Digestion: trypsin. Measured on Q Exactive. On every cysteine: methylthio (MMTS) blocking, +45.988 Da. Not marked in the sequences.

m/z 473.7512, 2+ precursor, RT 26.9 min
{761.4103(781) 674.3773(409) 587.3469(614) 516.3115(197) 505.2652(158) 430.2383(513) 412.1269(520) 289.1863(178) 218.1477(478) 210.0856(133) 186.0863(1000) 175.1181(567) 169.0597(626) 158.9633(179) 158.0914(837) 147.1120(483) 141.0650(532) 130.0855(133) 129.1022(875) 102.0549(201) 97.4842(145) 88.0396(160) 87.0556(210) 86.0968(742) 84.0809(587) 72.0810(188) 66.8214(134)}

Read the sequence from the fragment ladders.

Since the precursor at m/z 473.7512 has charge 2+, its neutral mass is 945.488 Da.

In the y series, reading runs from the C-terminus and begins at water plus a proton (19.018):
y1 147.1120: +128.0942 = K
y2 218.1477: +71.0357 = A
y3 289.1863: +71.0386 = A
y5 516.3115: +227.1252 = a gap that may be A + R, or L/I + N, or Q + V (this step gives no order)
y6 587.3469: +71.0354 = A
y7 674.3773: +87.0304 = S
y8 761.4103: +87.0330 = S
Subtract the last y ion from the whole peptide (MH+): 185.08 = a gap that may be A + N, or G + Q (this step gives no order)

From these steps alone: <185.08>SSA<227.1252>AAK.

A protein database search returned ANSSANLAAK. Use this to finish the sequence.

AN accounts for the 185.08 gap (calc. 185.080).
NL accounts for the 227.1252 gap (calc. 227.127).
The whole peptide comes to 945.488 Da, against 945.488 measured.

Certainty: confident, 99%
Assignments:
m/z 186.0863: b2
m/z 129.1022: y1-H2O
m/z 158.0914: a2
m/z 761.4103: y8
m/z 86.0968: immonium L/I
m/z 169.0597: b2-NH3
m/z 587.3469: y6
m/z 84.0809: immonium K-NH3
m/z 147.1120: y1
m/z 218.1477: y2
m/z 674.3773: y7
m/z 87.0556: immonium N
m/z 516.3115: y5
m/z 289.1863: y3
m/z 130.0855: y1-NH3